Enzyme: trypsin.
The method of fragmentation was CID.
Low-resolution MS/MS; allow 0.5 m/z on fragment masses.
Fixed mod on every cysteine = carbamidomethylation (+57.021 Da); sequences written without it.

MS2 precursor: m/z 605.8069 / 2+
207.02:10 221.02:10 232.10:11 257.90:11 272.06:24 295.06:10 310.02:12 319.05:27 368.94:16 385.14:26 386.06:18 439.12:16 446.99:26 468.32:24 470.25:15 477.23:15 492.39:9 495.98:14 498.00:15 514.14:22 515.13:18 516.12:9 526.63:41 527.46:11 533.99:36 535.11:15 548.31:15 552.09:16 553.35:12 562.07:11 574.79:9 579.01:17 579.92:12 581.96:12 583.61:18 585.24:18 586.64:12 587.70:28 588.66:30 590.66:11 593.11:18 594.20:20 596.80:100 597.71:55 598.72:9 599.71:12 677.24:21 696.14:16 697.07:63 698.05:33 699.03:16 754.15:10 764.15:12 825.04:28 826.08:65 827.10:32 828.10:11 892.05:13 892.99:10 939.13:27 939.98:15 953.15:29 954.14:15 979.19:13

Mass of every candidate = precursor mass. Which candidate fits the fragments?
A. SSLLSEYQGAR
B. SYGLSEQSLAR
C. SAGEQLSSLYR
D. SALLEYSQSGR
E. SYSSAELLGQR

Which one? D, SALLEYSQSGR.

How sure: confident, 99%
Fragment matches: y2 at 232.10, b3 at 272.06, y3 at 319.05, b4 at 385.14, y4 at 446.99, y8 2+ at 470.25, b5 at 514.14, y9 2+ at 526.63, y5 at 533.99, y5 isotope at 535.11, precursor-H2O 2+ at 596.80, b6 at 677.24, y6 at 697.07, y6 isotope at 698.05, b7 at 764.15, y7 at 826.08, y7 isotope at 827.10, y8 at 939.13, y8 isotope at 939.98, b9 at 979.19